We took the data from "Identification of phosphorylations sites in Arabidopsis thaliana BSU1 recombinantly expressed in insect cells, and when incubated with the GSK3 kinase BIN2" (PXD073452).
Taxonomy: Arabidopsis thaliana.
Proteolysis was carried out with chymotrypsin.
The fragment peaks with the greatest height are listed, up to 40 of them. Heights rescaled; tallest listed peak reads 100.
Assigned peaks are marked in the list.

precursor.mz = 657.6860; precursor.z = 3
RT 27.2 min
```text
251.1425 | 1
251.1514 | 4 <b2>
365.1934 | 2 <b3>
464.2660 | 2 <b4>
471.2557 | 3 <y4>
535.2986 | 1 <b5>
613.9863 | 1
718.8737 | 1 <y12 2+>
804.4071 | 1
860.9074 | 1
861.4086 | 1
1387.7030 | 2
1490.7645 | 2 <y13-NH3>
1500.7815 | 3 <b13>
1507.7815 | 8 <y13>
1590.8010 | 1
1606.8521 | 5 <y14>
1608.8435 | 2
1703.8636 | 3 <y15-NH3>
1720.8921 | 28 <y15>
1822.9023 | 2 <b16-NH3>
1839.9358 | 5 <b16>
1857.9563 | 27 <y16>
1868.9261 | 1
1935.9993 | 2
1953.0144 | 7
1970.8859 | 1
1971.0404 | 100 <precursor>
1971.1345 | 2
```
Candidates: {"IHNVAGVC[+57.0215]HRDLKPQNL": "90%"}
PTMs: carbamidomethylation on C8
Elemental formula: C84H139N29O24S
Precursor mass error: +4.7 ppm
Explained intensity: 89%
Precursor neutral mass: 1970.036 Da